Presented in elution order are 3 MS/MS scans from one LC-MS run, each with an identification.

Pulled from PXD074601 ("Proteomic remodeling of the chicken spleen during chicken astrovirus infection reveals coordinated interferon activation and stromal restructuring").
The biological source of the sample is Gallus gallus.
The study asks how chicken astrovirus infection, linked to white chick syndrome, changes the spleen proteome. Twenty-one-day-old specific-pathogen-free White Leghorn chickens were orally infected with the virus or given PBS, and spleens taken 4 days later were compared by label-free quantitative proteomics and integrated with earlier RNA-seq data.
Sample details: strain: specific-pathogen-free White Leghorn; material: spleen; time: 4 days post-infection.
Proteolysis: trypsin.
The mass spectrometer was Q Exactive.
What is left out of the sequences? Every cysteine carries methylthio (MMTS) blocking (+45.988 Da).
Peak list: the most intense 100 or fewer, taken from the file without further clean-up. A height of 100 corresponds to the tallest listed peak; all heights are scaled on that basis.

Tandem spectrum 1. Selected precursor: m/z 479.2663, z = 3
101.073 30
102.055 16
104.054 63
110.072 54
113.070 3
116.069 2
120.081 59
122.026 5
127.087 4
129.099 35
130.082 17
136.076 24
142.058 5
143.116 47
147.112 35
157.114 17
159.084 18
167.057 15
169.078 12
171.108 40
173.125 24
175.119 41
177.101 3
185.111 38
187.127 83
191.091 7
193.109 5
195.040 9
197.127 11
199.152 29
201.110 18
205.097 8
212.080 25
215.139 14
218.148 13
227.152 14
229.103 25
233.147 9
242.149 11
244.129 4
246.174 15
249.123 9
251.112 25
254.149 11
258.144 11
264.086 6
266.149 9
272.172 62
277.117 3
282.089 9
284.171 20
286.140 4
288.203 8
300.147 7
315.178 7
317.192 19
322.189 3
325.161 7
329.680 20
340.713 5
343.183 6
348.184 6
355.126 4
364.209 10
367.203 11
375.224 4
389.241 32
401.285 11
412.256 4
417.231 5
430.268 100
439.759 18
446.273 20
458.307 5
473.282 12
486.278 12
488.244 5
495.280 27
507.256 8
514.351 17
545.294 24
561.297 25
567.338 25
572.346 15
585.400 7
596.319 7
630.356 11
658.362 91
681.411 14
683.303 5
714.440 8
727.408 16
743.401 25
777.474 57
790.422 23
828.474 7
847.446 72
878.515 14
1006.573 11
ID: NNSLQTPLHIAAR isolated at M+1 [98%]
Protein's organism: Gallus gallus
Neutral mass: 1434.777 Da (M+1 peak)
Labelled peaks: y1 175.119; y3 317.192; y4 430.268; y5 567.338; y5^2 284.171; y6^2 340.713; y7 777.474; y7^2 389.241; y8 878.515; y8^2 439.759; y9 1006.573; y9-17^2 495.280; imm H 110.072

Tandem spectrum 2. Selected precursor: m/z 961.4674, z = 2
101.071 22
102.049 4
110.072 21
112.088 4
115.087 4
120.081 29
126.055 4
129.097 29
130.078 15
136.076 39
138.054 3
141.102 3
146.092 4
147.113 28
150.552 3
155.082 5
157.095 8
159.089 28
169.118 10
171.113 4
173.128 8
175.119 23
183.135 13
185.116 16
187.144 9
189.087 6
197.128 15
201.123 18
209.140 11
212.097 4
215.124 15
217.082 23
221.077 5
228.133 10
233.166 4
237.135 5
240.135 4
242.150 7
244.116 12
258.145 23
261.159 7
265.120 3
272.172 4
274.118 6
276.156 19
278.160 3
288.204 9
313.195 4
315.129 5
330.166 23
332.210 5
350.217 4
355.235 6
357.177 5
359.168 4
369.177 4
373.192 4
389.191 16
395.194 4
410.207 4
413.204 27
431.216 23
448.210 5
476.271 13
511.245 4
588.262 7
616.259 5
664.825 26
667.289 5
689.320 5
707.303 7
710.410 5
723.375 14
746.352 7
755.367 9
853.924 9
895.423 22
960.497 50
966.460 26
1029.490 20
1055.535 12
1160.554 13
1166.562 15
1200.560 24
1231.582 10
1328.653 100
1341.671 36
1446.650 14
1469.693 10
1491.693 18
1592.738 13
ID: TDITYPAGFMDVISIEK, carrying a sodium ion in place of a proton (+21.982 Da) at an undetermined site [90%]
Neutral mass: 1920.920 Da
Labelled peaks: y1 147.113; y2 276.156; y4 476.271; y10 1160.554; y11 1231.582; y12 1328.653; y12^2 664.825; y13 1491.693; y13^2 746.352; y14 1592.738; b2 217.082; b3 330.166; b4 431.216; b9 966.460; b13 1446.650; y2-18 258.145; b4-18 413.204; a2 189.087; internal IS-28 173.128; internal IS 201.123; internal TY 265.120; imm F 120.081; imm Y 136.076

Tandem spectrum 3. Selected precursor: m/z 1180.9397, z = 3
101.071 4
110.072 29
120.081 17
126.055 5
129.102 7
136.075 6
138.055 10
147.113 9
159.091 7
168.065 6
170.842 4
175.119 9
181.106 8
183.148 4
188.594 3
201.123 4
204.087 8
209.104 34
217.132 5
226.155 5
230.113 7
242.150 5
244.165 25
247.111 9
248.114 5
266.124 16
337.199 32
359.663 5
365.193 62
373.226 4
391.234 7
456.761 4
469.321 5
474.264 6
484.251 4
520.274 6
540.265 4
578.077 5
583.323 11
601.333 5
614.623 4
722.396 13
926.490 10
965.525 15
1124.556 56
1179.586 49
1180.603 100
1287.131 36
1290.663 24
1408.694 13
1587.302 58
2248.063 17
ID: HAGVPFLGSVPLDPQLSQSLEEGRDFIQEFPK isolated at M+3 [90%]
Protein's organism: Gallus gallus
Neutral mass: 3539.797 Da (M+3 peak)
Labelled peaks: y1 147.113; y2 244.165; y3 391.234; y4 520.274; y19^2 1124.556; y22^2 1287.131; y25^2 1408.694; y28^2 1587.302; b2 209.104; b3 266.124; b4 365.193; b7 722.396; b10 965.525; b13 1290.663; y1-18 129.102; y2-18 226.155; b10-18^2 474.264; a2 181.106; a4 337.199; internal LS 201.123; internal QL 242.150; internal PFLGSV 601.333; imm Q 101.071; imm H 110.072; imm F 120.081